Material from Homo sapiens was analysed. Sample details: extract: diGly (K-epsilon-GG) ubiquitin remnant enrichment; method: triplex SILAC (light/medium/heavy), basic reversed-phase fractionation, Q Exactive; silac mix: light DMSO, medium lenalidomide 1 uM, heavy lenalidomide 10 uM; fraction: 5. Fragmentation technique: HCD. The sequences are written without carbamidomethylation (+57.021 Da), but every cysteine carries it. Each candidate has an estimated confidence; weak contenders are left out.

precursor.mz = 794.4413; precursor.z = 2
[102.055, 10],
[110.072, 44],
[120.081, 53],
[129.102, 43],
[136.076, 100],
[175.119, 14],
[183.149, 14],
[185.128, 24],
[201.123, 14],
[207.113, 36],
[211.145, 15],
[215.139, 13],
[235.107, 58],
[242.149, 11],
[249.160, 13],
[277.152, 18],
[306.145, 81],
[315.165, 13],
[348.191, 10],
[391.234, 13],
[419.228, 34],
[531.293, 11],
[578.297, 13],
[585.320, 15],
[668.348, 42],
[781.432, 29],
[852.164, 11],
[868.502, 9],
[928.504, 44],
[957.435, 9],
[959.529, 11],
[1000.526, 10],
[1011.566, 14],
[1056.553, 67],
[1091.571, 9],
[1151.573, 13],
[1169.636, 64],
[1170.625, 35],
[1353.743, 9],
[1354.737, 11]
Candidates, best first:
* AYAIIQFLHDQLR (near certain, 99%)
Modifications: none; Theoretical neutral mass: 1586.8569 Da; Explained intensity: 74%; Cleavages seen: 9 of 12; Taxon: Homo sapiens
Fragment matches: 110.07 is imm H; 120.08 is imm F; 136.08 is imm Y; 175.12 is y1; 185.13 is int. AI; 207.11 is a2; 235.11 is b2; 242.15 is int. IQ; 306.15 is b3; 348.19 is int. YAI; 391.23 is a4; 419.23 is b4; 531.29 is y4; 578.30 is b10-NH3++; 585.32 is y9++; 668.35 is y5; 781.43 is y6; 928.50 is y7; 1056.55 is y8; 1169.64 is y9; 1353.74 is y11; 1354.74 is y11 M+1